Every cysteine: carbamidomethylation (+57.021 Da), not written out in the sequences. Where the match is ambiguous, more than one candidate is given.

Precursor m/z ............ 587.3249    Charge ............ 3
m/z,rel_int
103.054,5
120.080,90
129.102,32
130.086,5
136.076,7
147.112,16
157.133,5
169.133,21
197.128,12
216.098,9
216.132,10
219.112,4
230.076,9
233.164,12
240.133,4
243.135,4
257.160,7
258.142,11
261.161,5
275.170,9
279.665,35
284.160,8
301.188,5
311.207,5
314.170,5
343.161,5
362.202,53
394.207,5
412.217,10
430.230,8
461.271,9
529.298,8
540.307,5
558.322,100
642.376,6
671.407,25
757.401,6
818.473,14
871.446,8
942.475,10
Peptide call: SKLEALDNAFLPVSQK 0.99
Modifications: none | Theoretical neutral mass: 1758.9516 Da | Mass error: +0.7 ppm | Measured neutral mass: 1758.953 Da
Fragment matches:
558.322 y5
120.080 imm(F)
362.202 y3
279.665 y5++
129.102 y1-H2O
671.407 y6
169.133 internal PV-CO
147.112 y1
818.473 y7
197.128 internal PV
233.164 internal FL-CO
258.142 y2-NH3
216.132 b2
942.475 b9
412.217 internal PVSQ
230.076 internal DN
461.271 y4
216.098 internal SQ
275.170 y2
284.160 internal PVS
871.446 b8
529.298 b5
257.160 y2-H2O
642.376 b6
757.401 b7
130.086 y1-NH3
311.207 b3-H2O
343.161 internal LDN
314.170 internal LEA
540.307 y5-H2O
261.161 internal FL
243.135 internal LE
219.112 internal AF

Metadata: The digesting enzyme was trypsin. Run on Q Exactive, fragmented with HCD.